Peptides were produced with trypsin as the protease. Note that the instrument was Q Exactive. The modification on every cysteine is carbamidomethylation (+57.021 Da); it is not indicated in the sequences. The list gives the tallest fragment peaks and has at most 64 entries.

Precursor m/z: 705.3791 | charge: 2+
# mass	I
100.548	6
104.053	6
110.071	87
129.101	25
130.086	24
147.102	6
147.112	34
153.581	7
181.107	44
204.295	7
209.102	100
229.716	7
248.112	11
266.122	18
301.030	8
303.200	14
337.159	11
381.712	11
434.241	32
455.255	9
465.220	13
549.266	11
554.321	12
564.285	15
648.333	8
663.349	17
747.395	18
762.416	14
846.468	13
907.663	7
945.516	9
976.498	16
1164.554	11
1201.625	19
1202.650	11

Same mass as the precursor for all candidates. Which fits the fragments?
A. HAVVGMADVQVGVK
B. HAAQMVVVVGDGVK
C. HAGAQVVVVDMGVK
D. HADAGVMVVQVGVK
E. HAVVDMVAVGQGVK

C, that is, HAGAQVVVVDMGVK. For the b and y ions, the match counts are 3 for A, 3 for B, 15 for C, 3 for D and 3 for E.

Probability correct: 0.99
Marked peaks: 147.112 y1, 303.200 y3, 434.241 y4, 549.266 y5, 648.333 y6, 747.395 y7, 846.468 y8, 209.102 b2, 266.122 b3, 337.159 b4, 465.220 b5, 564.285 b6, 663.349 b7, 762.416 b8, 381.712 b8^2+, 129.101 y1-18, 130.086 y1-17, 248.112 b3-18, 181.107 a2, 104.053 immonium M, 110.071 immonium H